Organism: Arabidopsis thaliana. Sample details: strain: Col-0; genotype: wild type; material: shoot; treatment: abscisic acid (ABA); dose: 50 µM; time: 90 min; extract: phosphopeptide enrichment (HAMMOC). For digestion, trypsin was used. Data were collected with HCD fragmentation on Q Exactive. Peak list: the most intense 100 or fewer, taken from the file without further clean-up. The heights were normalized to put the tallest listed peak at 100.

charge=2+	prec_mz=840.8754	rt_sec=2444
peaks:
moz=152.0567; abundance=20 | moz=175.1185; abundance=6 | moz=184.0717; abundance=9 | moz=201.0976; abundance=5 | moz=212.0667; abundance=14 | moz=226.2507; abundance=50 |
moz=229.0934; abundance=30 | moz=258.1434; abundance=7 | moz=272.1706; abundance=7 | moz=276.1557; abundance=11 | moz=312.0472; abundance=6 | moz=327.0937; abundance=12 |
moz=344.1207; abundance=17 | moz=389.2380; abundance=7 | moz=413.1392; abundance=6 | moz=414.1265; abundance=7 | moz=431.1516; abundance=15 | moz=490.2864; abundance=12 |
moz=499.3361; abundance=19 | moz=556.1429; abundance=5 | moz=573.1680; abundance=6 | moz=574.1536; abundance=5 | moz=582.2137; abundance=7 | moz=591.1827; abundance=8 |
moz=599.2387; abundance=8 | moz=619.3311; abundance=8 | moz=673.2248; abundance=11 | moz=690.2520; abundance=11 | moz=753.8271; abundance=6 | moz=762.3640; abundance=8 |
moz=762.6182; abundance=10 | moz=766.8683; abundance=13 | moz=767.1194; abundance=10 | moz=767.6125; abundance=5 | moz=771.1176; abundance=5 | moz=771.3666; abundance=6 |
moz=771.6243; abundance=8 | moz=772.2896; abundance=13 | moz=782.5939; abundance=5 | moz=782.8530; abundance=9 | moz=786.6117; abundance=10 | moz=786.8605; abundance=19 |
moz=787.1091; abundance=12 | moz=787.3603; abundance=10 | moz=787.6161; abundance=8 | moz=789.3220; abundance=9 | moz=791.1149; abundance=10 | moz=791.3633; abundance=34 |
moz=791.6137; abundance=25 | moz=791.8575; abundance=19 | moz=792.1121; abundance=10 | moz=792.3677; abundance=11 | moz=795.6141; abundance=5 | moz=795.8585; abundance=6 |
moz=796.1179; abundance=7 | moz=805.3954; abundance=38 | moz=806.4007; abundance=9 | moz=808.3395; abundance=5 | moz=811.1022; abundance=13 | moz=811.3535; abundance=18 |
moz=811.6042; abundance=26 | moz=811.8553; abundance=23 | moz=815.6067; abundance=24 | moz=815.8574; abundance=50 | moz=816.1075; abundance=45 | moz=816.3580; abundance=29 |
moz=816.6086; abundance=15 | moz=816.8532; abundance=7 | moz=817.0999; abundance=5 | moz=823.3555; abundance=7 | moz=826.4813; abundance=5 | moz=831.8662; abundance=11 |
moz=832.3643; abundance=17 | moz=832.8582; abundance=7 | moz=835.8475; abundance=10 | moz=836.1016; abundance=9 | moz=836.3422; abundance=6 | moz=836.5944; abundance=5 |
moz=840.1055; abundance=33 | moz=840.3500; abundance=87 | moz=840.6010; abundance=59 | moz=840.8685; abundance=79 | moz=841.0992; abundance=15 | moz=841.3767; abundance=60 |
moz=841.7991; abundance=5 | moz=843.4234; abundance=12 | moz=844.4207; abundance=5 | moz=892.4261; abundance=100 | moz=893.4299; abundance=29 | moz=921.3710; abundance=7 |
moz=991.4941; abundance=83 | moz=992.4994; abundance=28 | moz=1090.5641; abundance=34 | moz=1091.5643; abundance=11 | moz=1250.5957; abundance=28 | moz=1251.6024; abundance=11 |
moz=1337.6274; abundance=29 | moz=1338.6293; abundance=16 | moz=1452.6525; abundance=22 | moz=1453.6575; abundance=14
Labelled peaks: 201.0976 [a2], 212.0667 [b2-NH3], 229.0934 [b2], 258.1434 [y2-H2O], 276.1557 [y2], 327.0937 [b3-NH3], 344.1207 [b3], 389.2380 [y3], 413.1392 [b4-H2O], 414.1265 [b4-NH3], 431.1516 [b4], 490.2864 [y4], 573.1680 [b5-H2O], 574.1536 [b5-NH3], 591.1827 [b5], 619.3311 [y5], 673.2248 [b6-NH3], 690.2520 [b6], 772.2896 [b7-NH3], 789.3220 [b7], 805.3954 [y7], 806.4007 [y7 M+1], 831.8662 [prec-H2O++], 832.3643 [prec-NH3++], 840.8685 [prec++], 841.3767 [prec++ M+1], 892.4261 [y8], 893.4299 [y8 M+1], 991.4941 [y9], 992.4994 [y9 M+1], 1090.5641 [y10], 1091.5643 [y10 M+1], 1250.5957 [y11], 1251.6024 [y11 M+1], 1337.6274 [y12], 1338.6293 [y12 M+1], 1452.6525 [y13], 1453.6575 [y13 M+1]
Proposed sequence: NNDSC(+57.02)VVSGEETIEK (confident)
Mods: carbamidomethylation on C5
Elemental formula: C66H109N19O30S
Monoisotopic mass: 1679.7308 Da
Precursor mass error: +3.2 ppm
Intensity explained: 47%
Bonds covered: 11 of 14
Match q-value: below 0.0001
Residues whose order the peaks leave open: G9-E10, E14-K15